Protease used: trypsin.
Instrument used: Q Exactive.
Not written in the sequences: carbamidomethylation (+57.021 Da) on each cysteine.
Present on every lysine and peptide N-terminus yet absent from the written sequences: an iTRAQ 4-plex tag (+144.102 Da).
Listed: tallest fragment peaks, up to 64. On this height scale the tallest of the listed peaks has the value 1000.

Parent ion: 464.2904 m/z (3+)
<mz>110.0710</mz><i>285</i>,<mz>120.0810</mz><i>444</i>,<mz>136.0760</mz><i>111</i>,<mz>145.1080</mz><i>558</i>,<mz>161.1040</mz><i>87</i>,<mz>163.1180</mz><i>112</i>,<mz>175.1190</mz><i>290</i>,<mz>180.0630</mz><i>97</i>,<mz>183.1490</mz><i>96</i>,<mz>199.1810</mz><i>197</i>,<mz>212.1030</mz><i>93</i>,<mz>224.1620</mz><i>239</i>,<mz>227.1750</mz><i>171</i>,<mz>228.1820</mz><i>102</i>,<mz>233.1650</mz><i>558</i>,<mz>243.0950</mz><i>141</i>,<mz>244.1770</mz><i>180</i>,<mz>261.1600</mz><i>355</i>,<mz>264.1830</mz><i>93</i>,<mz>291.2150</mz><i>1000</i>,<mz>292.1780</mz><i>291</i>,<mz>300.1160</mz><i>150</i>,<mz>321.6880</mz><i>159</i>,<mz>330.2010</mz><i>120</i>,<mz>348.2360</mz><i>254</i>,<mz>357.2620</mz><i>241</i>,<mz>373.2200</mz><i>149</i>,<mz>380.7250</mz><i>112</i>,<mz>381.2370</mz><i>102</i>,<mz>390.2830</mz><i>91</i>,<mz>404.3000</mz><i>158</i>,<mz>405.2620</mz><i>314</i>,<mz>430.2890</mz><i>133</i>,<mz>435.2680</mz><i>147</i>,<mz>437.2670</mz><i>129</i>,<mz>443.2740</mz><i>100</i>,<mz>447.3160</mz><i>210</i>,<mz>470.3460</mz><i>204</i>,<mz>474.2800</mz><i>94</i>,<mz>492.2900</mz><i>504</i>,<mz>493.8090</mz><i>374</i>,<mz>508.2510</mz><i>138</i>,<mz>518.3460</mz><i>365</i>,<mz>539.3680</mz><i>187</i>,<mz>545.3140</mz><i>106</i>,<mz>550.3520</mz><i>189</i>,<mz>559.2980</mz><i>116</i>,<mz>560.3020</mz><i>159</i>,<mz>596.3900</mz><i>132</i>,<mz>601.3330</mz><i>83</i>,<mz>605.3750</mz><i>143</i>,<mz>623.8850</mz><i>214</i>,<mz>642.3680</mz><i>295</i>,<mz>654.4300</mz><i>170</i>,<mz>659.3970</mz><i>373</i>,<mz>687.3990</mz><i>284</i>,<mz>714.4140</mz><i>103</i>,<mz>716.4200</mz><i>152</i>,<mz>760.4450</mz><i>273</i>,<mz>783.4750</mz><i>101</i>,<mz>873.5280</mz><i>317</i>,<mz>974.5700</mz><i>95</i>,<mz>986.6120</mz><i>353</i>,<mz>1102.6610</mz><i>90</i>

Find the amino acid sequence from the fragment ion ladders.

The neutral mass of the precursor (m/z 464.2904, 3+) is 1389.849 Da.

Series: y; read from: C-terminus; start: water plus a proton (19.018):
y1 291.2150: +272.1972 = K(+144.10)
y2 447.3160: +156.1010 = R
y4 659.3970: +212.0810 = perhaps D + P (order unknown)
y5 760.4450: +101.0480 = T
y6 873.5280: +113.0830 = L/I
y7 986.6120: +113.0840 = L/I
Difference between MH+ and the last y ion: 404.24 = perhaps F + L/I, after taking off the terminal +144.10 (order unknown)

b ladder (N-terminus first), start = proton (1.007):
b1 292.1780: +291.1707 = F with the terminal +144.10
b2 405.2620: +113.0840 = L/I
b3 518.3460: +113.0840 = L/I

These singly charged ions give only part of the sequence: FLLLT{212.0810}RK. Any L could be I.

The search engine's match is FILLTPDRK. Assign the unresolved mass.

Gap 212.0810 -> PD (212.080)
Peptide mass: 1389.859 Da (calculated).

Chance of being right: 90%
Peak assignments:
291.2150 y1
447.3160 y2
224.1620 y2++
659.3970 y4
330.2010 y4++
760.4450 y5
380.7250 y5++
873.5280 y6
437.2670 y6++
986.6120 y7
493.8090 y7++
550.3520 y8++
292.1780 b1
405.2620 b2
518.3460 b3
430.2890 y2-NH3
545.3140 y3-NH3
642.3680 y4-NH3
321.6880 y4-NH3++
264.1830 a1
199.1810 int(IL-CO)
227.1750 int(IL)
120.0810 imm F
145.1080 whole tag